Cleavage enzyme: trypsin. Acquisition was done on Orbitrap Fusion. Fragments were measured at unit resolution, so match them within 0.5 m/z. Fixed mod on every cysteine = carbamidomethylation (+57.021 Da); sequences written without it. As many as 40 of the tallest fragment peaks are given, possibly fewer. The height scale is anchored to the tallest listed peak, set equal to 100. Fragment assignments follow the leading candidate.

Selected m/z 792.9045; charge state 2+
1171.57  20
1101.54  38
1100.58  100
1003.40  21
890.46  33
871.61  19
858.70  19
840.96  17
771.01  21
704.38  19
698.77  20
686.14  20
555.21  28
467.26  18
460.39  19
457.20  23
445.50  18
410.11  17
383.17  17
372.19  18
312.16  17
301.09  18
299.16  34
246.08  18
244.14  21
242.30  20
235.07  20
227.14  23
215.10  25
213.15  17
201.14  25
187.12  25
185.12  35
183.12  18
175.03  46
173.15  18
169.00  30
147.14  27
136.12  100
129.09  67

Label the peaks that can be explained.
y9 1100.58, b2 129.09, y1 175.03, y9 isotope 1101.54, y7 890.46, a6 457.20, y8 1003.40, y10 1171.57, y6 704.38, b4 301.09, b6-H2O 467.26

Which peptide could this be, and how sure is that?
1. GAGDLAPLWSDDVLR [0.99]